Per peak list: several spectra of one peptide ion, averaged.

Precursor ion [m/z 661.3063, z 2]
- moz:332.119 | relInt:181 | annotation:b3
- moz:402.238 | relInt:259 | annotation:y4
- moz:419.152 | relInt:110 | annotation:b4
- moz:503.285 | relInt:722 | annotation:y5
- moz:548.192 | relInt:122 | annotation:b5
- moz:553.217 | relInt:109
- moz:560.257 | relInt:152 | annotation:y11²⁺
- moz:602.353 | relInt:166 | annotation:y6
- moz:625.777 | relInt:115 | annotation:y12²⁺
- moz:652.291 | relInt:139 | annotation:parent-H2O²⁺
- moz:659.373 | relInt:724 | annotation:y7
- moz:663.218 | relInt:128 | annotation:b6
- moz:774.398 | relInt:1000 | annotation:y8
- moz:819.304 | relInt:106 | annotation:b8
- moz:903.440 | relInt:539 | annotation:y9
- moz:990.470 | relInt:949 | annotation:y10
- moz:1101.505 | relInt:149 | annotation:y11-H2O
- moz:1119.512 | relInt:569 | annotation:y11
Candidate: AMESEDGVTGAVR (prob. 99%)
Theoretical neutral mass: 1320.5980 Da
Bonds covered: 9 of 12
Order not fixed by the main ion series: G10-R13

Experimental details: The sample was taken from Zea mays. Tandem mass spectra were obtained by CID.